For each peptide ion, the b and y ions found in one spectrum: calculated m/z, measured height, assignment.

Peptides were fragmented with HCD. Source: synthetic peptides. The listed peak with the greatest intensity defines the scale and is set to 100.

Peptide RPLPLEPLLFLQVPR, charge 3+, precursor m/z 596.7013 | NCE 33
175.119	7	y1
232.653	9	b4++
254.161	10	b2
272.172	30	y2
289.195	1	b5++
306.695	4	y5++
353.716	11	b6++
367.245	19	b3
371.240	26	y3
380.229	2	y6++
402.242	30	b7++
436.771	2	y7++
458.784	6	b8++
499.299	66	y4
515.326	7	b9++
541.840	9	y9++
577.382	26	b5
588.861	5	b10++
612.383	63	y5
706.425	100	b6
759.451	90	y6
803.477	2	b7
872.535	44	y7
916.561	45	b8
985.619	7	y8
1029.646	21	b9
1082.672	10	y9
1176.714	8	b10
1289.798	1	b11

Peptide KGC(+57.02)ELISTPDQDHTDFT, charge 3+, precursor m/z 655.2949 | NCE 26
120.066	100	y1
267.134	13	y2
294.644	4	b5++
351.186	6	b6++
382.161	1	y3
394.702	6	b7++
445.226	1	b8++
475.197	8	b4
538.220	89	y9++
551.266	4	b10++
588.281	47	b5
588.744	8	y10++
620.267	4	y5
701.365	40	b6
735.294	2	y6
741.338	5	b13++
788.397	17	b7
791.862	3	b14++
849.375	43	b15++
863.353	5	y7
889.445	40	b8
922.910	41	b16++
978.380	7	y8
1075.433	45	y9
1176.480	2	y10
1263.512	2	y11

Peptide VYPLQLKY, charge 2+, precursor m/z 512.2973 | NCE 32
182.081	23	y1
263.139	25	b2
310.176	19	y2
381.231	83	y6++
423.260	13	y3
551.319	20	y4
664.403	20	y5
761.456	100	y6
924.519	1	y7

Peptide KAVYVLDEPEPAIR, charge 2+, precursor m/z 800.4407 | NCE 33
175.119	41	y1
200.139	21	b2
288.203	7	y2
299.208	55	b3
456.293	78	y4
462.271	39	b4
508.277	3	b9++
561.340	31	b5
585.336	3	y5
674.424	14	b6
682.388	100	y6
736.393	3	y13++
789.451	9	b7
811.431	87	y7
918.493	5	b8
926.458	58	y8
1039.542	80	y9
1138.610	47	y10
1144.589	3	b10
1301.674	42	y11
1400.742	10	y12
1471.779	7	y13

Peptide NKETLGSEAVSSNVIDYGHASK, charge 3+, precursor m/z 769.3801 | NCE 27
147.113	11	y1
234.145	11	y2
243.145	16	b2
305.182	7	y3
331.666	8	y6++
372.188	15	b3
430.211	10	b8++
442.241	8	y4
445.722	10	y8++
465.730	22	b9++
473.235	7	b4
495.256	7	y9++
499.262	16	y5
515.264	12	b10++
552.278	6	y10++
558.780	13	b11++
586.320	19	b5
595.794	8	y11++
639.310	19	y12++
643.341	5	b6
659.318	16	b13++
662.326	37	y6
708.852	26	b14++
724.362	7	y14++
730.373	7	b7
777.353	65	y7
822.907	3	b16++
832.400	7	y16++
859.416	14	b8
860.910	20	y17++
890.437	100	y8
917.453	11	y18++
930.453	36	b9
967.976	25	y19++
989.505	21	y9
1001.479	5	b19++
1029.521	24	b10
1032.498	22	y20++
1036.998	5	b20++
1080.514	7	b21++
1103.548	19	y10
1116.553	6	b11
1190.580	18	y11
1277.612	35	y12
1317.628	8	b13
1376.680	3	y13
1416.697	6	b14

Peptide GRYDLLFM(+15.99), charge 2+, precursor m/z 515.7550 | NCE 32
166.053	100	y1
214.130	4	b2
303.156	1	b5++
313.122	60	y2
492.220	43	b4
605.304	57	b5
718.388	89	b6
865.457	38	b7

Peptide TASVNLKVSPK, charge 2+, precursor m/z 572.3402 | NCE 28
147.113	26	y1
173.092	61	b2
244.166	43	y2
260.124	26	b3
331.198	35	y3
393.248	13	y7++
430.266	13	y4
442.782	17	y8++
486.298	100	y9++
521.816	30	y10++
558.361	26	y5
586.320	4	b6
671.445	22	y6
785.488	87	y7
813.483	13	b8
884.556	30	y8
900.515	22	b9
971.588	96	y9
997.568	9	b10
1042.625	9	y10

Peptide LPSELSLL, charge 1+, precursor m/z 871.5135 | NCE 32
211.144	13	b2
298.176	14	b3
427.219	100	b4
540.303	27	b5
627.335	25	b6
740.419	16	b7

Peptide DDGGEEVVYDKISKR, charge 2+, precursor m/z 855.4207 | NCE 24
175.119	20	y1
231.061	2	b2
288.083	4	b3
303.214	3	y2
345.104	6	b4
390.246	15	y3
474.147	10	b5
503.330	8	y4
554.330	4	y9++
603.189	23	b6
618.851	17	y10++
631.425	30	y5
683.372	8	y11++
702.258	26	b7
711.883	8	y12++
740.394	100	y13++
746.452	14	y6
797.907	59	y14++
801.326	12	b8
909.515	48	y7
964.389	4	b9
1008.584	51	y8
1079.416	8	b10
1107.652	20	y9
1236.695	12	y10
1320.595	6	b12
1535.722	6	b14

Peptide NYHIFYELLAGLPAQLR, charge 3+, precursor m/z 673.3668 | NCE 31
175.119	6	y1
292.679	24	y5++
349.221	2	y6++
415.172	8	b3
416.262	2	y3
484.219	5	b7++
487.299	5	y4
528.257	11	b4
540.761	12	b8++
584.352	100	y5
597.303	5	b9++
632.822	2	b10++
675.325	10	b5
697.436	7	y6
754.457	54	y7
825.494	39	y8
838.388	5	b6
938.578	6	y9
967.431	33	b7
1080.515	34	b8
1193.599	4	b9
1264.636	2	b10
1321.658	7	b11

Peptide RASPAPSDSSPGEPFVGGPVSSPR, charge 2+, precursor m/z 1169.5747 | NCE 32
175.119	8	y1
228.146	4	b2
272.172	12	y2
315.178	7	b3
359.204	5	y3
412.230	4	b4
446.236	2	y4
483.267	9	b5
642.357	3	y6
667.352	3	b7
668.810	2	b14++
699.378	3	y7
742.344	1	b15++
756.400	4	y8
782.379	100	b8
855.468	2	y9
869.411	5	b9
928.445	5	y19++
956.443	9	b10
1099.589	28	y11
1110.517	2	b12
1228.632	7	y12
1239.560	22	b13
1382.706	5	y14
1483.681	1	b15
1556.770	28	y16
1582.750	3	b16

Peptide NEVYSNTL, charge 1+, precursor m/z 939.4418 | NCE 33
233.150	6	y2
244.093	100	b2
343.161	83	b3
434.225	1	y4
506.225	5	b4
593.257	2	b5
597.288	1	y5
808.347	1	b7

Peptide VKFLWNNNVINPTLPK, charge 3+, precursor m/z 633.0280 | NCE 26
147.113	2	y1
228.171	9	b2
244.166	25	y2
278.179	6	y5++
335.200	3	y6++
357.250	2	y3
391.742	7	y7++
458.297	2	y4
488.323	7	b4
508.769	19	b8++
555.350	40	y5
558.303	16	b9++
669.393	61	y6
674.402	7	b5
705.380	4	y12++
782.477	100	y7
788.445	2	b6
881.545	10	y8
902.488	5	b7
995.588	5	y9
1016.531	20	b8
1115.600	19	b9
1228.684	2	b10

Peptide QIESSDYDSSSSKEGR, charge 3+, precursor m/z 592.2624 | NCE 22
242.150	14	b2
419.207	9	y8++
476.720	14	y9++
558.252	18	y10++
615.765	32	y11++
659.281	59	y12++
660.284	9	b6
702.797	100	y13++
767.319	91	y14++
823.861	5	y15++